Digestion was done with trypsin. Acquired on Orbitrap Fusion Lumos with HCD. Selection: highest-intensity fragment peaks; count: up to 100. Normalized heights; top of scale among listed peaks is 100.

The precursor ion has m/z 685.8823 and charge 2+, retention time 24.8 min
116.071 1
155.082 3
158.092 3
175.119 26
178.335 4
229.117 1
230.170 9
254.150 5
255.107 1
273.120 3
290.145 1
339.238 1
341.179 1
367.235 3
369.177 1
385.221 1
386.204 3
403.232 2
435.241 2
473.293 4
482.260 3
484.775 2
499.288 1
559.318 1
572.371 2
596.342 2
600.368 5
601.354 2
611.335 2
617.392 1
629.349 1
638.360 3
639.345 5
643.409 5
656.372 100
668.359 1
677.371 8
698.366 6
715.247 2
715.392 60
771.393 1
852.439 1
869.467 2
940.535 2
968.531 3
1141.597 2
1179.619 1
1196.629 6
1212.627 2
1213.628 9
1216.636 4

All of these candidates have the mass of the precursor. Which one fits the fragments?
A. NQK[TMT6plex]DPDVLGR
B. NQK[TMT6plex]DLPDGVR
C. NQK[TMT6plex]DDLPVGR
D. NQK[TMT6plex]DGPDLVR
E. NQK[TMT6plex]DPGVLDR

E fits best. Matched b and y ions stand at 8 for A, 7 for B, 7 for C, 9 for D and 14 for E.

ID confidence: 99%
Assignments: y1 175.119; y2 290.145; y3 403.232; y5 559.318; y6 656.372; y7 771.393; y7^2 386.204; b3 600.368; b4 715.392; b6 869.467; b6^2 435.241; b7 968.531; b7^2 484.775; b9 1196.629; y1-NH3 158.092; y2-NH3 273.120; y3-H2O 385.221; y6-H2O 638.360; y6-NH3 639.345; b4-NH3 698.366; b6-NH3 852.439; b9-NH3 1179.619; a3 572.371; a7 940.535; parent-NH3^2 677.371; internal PG 155.082; internal LD 229.117; internal PGV 254.150; internal PGVL 367.235; internal DPGV 369.177; internal K[TMT6plex]D 473.293; internal PGVLD 482.260; internal QK[TMT6plex]D 601.354; intact tag 230.170